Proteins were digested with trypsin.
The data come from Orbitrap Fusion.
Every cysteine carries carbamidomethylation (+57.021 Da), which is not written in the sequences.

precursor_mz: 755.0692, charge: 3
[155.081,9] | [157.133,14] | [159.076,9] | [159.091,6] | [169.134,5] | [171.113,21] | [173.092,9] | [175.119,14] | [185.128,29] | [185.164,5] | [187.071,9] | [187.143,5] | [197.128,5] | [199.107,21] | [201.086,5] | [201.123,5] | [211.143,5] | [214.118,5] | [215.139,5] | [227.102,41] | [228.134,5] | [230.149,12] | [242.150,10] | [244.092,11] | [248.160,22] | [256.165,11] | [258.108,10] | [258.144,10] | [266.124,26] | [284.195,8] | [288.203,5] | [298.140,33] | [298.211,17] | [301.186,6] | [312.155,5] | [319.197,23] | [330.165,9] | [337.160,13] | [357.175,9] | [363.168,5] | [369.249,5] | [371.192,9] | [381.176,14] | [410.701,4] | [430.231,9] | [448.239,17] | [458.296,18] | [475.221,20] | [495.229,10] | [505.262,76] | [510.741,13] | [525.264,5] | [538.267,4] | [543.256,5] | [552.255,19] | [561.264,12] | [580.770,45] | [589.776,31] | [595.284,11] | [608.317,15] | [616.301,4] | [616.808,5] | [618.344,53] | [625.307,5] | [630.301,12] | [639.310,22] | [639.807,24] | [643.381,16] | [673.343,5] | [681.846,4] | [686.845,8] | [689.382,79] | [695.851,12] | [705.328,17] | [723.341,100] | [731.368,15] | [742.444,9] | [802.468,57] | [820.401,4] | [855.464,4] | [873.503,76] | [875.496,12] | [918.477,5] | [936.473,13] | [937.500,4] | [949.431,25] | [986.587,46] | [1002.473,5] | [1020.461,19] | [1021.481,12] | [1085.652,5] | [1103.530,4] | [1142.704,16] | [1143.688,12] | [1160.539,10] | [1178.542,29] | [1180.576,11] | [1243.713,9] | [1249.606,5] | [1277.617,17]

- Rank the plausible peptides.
  AGHAGTLDPEATGVLAIALGEATK, probability 99%

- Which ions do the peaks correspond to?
    723.341 b8
  689.382 y7
  873.503 y9
  505.262 y5
  802.468 y8
  618.344 y6
  986.587 y10
  580.770 b13-H2O^2+
  227.102 int PE
  298.140 int PEA
  589.776 b13^2+
  1178.542 b13
  185.128 int LA
  266.124 b3
  949.431 b10
  639.807 b14^2+ iso1
  319.197 y3
  639.310 b14^2+
  248.160 y2
  199.107 int PE-CO
  171.113 int LG
  475.221 b10^2+
  552.255 b12-H2O^2+
  1020.461 b11
  298.211 int LAI
  1277.617 b14
  705.328 b8-H2O
  448.239 y4
  731.368 b16^2+
  608.317 b7
  157.133 int LA-CO
  510.741 b11^2+
  337.160 b4
  695.851 b15^2+
  561.264 b12^2+
  630.301 b14-H2O^2+
  230.149 y2-H2O
  256.165 int AIA
  495.229 b6
  1160.539 b13-H2O
  258.144 int TGV
  258.108 int GEA
  242.150 int ALG
  330.165 int TLD
  155.081 int AT-H2O
  1243.713 y13
  430.231 y4-H2O
  173.092 int AT
  187.071 int GE
  371.192 int ALGE
  159.076 int GT
  686.845 b15-H2O^2+
  284.195 int VLA
  301.186 y3-H2O
  201.086 int EA
  187.143 int TL-CO
  312.155 int TLD-H2O
  215.139 int TL
  369.249 int LAIA
  197.128 int TL-H2O
  1002.473 b11-H2O
  1085.652 y11
  410.701 b9^2+
  820.401 b9

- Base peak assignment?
  m/z 723.341 is b8: the first 8 residues (AGHAGTLD), charge 1+.

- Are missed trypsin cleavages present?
  No site was missed.

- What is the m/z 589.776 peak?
  m/z 589.776 is b13^2+: the first 13 residues (AGHAGTLDPEATG), charge 2+.

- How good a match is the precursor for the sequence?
  Calc. m/z 755.0691, error +0.1 ppm.